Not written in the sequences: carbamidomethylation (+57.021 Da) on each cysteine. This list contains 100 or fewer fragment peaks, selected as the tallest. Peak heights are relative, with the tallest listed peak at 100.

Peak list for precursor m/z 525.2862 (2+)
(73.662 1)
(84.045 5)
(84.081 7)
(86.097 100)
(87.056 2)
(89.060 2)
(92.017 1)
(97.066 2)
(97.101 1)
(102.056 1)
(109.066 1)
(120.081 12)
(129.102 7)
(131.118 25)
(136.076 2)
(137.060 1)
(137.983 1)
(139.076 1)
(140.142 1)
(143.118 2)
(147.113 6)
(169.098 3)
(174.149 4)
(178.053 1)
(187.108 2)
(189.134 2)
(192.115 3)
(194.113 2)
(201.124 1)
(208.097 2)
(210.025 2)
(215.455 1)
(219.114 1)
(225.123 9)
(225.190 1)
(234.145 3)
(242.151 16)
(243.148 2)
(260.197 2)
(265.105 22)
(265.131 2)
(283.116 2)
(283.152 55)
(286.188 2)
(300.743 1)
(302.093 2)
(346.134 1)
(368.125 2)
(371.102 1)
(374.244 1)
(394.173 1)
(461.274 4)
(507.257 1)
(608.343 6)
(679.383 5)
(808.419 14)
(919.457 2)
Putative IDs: no reliable match
Neutral mass: 1048.558 Da

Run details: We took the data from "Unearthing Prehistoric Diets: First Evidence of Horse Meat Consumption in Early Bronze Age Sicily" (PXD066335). organism=Homo sapiens. Conditions of this sample: material: pottery residue (ceramic sherd powder); setting: archaeological site, Early Bronze Age ritual enclosure; time: Early Bronze Age (third millennium BCE); extract: sequential acidic and alkaline SDS extraction, pooled. The proteins had been digested by trypsin. Tandem mass spectra were obtained on Q Exactive Plus. Fragment m/z values are singly charged equivalents where a charge could be assigned, and as recorded otherwise.